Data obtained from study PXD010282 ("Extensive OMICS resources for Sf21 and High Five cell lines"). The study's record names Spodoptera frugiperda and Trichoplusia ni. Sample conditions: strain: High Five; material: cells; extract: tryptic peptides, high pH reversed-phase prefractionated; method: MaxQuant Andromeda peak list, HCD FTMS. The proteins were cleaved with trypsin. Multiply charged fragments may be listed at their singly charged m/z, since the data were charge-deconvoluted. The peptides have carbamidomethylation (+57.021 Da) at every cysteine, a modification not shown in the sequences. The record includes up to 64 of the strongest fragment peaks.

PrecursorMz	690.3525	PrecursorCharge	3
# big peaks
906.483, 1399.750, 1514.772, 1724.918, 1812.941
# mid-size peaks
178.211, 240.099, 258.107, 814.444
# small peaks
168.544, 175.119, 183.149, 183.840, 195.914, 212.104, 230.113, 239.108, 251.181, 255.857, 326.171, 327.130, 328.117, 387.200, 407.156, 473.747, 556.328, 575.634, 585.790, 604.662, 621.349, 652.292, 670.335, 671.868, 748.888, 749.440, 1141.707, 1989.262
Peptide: QESPLDGTMSASVPIPQRR (prob. 99%)
Calculated monoisotopic mass: 2068.0371 Da
Mass error: -0.7 ppm
Cleavages seen: 9 of 18
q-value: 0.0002
Source protein: CREB3 regulatory factor-like (LOC113498297, A0A7E5W0F1)
Protein positions: 20-38
Species: Trichoplusia ni
Precursor neutral mass: 2068.036 Da
Order not fixed by the main ion series: Q1-E2, M9-I15, P16-R18
Annotation: 175.119 y1 | 230.113 a2 | 240.099 b2-18 | 258.107 b2 | 326.171 int. PLD | 327.130 b3-18 | 328.117 b3-17 | 556.328 y4 | 621.349 y11^2 | 652.292 b6-18 | 671.868 y12^2 | 748.888 y14-18^2 | 749.440 y6-17 | 814.444 y15^2 | 906.483 y17^2 | 1399.750 y13 | 1514.772 y14 | 1724.918 y16